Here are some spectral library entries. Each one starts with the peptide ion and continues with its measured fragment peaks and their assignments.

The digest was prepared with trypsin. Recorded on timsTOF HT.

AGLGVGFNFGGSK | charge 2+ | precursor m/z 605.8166
299.17 9 b_4
299.21 3
348.18 4 y_4
351.13 11
353.22 5
368.16 8
370.24 6
370.25 7 a_5
383.21 3
398.24 8 b_5
456.73 5 y_9++
460.18 3
465.20 5
465.22 5
495.26 7 y_5
518.25 3
541.78 4 y_11++
564.28 7
574.34 3
578.29 6
609.30 13 y_6
610.32 3
618.32 5
649.32 14
748.36 8
756.37 19 y_7
795.36 7
813.39 100 y_8
813.41 6
815.39 4
817.47 4
823.36 3
845.43 4 b_9-H2O
845.45 35
864.38 5
912.46 20 y_9
969.48 49 y_10
1003.53 4
1192.62 21
1210.62 17 parent
Estimated confidence: confident, 99%

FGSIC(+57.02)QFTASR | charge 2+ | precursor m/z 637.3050
274.12 5 b_3-H2O
292.13 16 b_3
333.18 5
359.20 4
377.22 19 a_4
377.23 5
405.21 5 b_4
417.70 4
434.23 14
434.24 10 y_4
535.27 4
547.24 5 b_5-H2O
563.77 6 y_10++
570.79 5
581.30 21 y_5
584.35 14
591.80 5
619.82 5
628.30 20 parent-H2O++
628.78 5 parent-NH3++
628.80 9
675.29 4 b_6-H2O
693.31 5 b_6
709.36 9
709.36 23 y_6
709.38 10
852.37 4 y_7-NH3
869.40 90 y_7
923.41 4 b_8-H2O
959.50 6
983.49 5
1031.53 9
1069.51 15 y_9
1126.54 5 y_10
1272.66 13
1273.60 100 parent
Estimated confidence: confident, 99%

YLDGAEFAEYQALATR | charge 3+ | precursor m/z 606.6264
249.16 8 a_2
347.20 36 y_3
371.18 7
373.13 8 internal-DGAE
398.68 8
460.19 8
460.28 20 y_4
460.29 22
531.25 10
531.32 100 y_5
532.32 21
532.34 9
649.29 13 b_6
659.38 43
659.38 46 y_6
659.40 11
768.35 12 a_7
796.35 12 b_7
822.45 66 y_7
823.44 11
827.48 11
867.39 25 b_8
883.36 7
940.56 9
951.48 18 y_8
968.43 8 a_9
996.43 16 b_9
997.45 11
1022.52 18 y_9
1159.49 11 b_10
Estimated confidence: confident, 99%

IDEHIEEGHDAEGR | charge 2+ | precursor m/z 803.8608
267.12 4
432.22 7 y_4
495.22 8 b_4
596.81 5
608.30 4 b_5
625.29 5 y_11++
625.78 4
625.79 6 y_11++ iso1
680.80 4 y_12-H2O++
684.30 4 y_6
689.81 15 y_12++
730.80 3
737.36 3 b_6
738.34 4
738.36 3
741.33 6 y_7
810.34 3
866.39 10 b_7
870.37 4 y_8
999.41 11 y_9
1000.44 3
1112.50 6 y_10
1379.62 9
1588.71 9
1608.72 100
Estimated confidence: confident, 99%

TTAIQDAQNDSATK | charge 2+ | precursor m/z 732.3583
242.15 3 internal-IQ
256.13 11 b_3-H2O
274.14 4
274.14 9 b_3
286.17 3
359.23 9 a_4
387.22 15 b_4
406.23 7 y_4
515.28 9 b_5
521.25 6 y_5
530.24 4 y_10-H2O++
531.23 5
539.25 4 y_10++
539.74 7
622.79 4 y_12-NH3++
630.31 7 b_6
630.31 8
635.30 6 y_6
636.32 3
681.82 6 y_13++
723.35 14 parent-H2O++
723.85 17 parent-NH3++
763.35 4 y_7
763.37 5
829.41 3 b_8
834.38 4
834.40 20 y_8
949.42 32 y_9
950.44 9
1060.45 5 y_10-NH3
1077.48 39 y_10
1190.57 21 y_11
1261.59 6 y_12
1428.67 6
1463.70 100 parent
Estimated confidence: confident, 99%